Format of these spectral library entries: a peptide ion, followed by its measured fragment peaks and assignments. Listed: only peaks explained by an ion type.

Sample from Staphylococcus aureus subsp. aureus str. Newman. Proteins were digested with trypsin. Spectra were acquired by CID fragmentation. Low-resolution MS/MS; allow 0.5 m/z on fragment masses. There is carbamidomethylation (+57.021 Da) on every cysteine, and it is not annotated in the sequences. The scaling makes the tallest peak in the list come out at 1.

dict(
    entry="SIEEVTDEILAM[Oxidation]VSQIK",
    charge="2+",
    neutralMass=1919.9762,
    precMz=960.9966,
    msms=[(388.4, 0.20, "y3"), (475.4, 0.34, "y4"), (540.5, 0.11, "b5-H2O"), (558.3, 0.12, "b5"), (574.4, 0.25, "y5"), (721.5, 0.55, "y6"), (722.6, 0.11, "y6 M+1"), (792.6, 1.00, "y7"), (793.7, 0.21, "y7 M+1"), (885.6, 0.17, "b8-H2O"), (903.6, 0.25, "b8"), (905.7, 0.81, "y8"), (906.7, 0.24, "y8 M+1"), (917.7, 0.16, "y16++"), (998.6, 0.22, "b9-H2O"), (1016.8, 0.31, "b9"), (1018.9, 0.25, "y9"), (1019.8, 0.13, "y9 M+1"), (1111.7, 0.30, "b10-H2O"), (1112.7, 0.12, "b10-H2O M+1"), (1129.9, 0.31, "b10"), (1130.8, 0.16, "b10 M+1"), (1147.8, 0.15, "y10"), (1182.6, 0.15, "b11-H2O"), (1200.9, 0.34, "b11"), (1201.9, 0.10, "b11 M+1"), (1262.9, 0.19, "y11"), (1264.0, 0.14, "y11 M+1"), (1347.9, 0.24, "b12"), (1349.0, 0.15, "b12 M+1"), (1363.8, 0.42, "y12"), (1365.0, 0.12, "y12 M+1"), (1429.0, 0.13, "b13-H2O"), (1446.9, 0.43, "b13"), (1448.0, 0.18, "b13 M+1"), (1516.0, 0.12, "b14-H2O"), (1533.9, 0.59, "b14"), (1535.0, 0.30, "b14 M+1"), (1644.0, 0.12, "b15-H2O"), (1661.9, 0.30, "b15"), (1663.0, 0.28, "b15 M+1"), (1775.1, 0.37, "b16"), (1776.2, 0.20, "b16 M+1")]
)
Confidence: 99%

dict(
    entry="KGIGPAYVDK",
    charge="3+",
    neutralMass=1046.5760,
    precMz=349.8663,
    msms=[(129.1, 0.04, "y1-H2O"), (136.1, 0.12, "imm(Y)"), (227.1, 0.35, "b5++"), (262.6, 0.63, "b6++ or y4++"), (356.2, 0.22, "b4"), (361.2, 0.37, "y3"), (524.3, 1.00, "y4"), (525.4, 0.03, "y4 M+1"), (595.3, 0.09, "y5")]
)
Confidence: 99%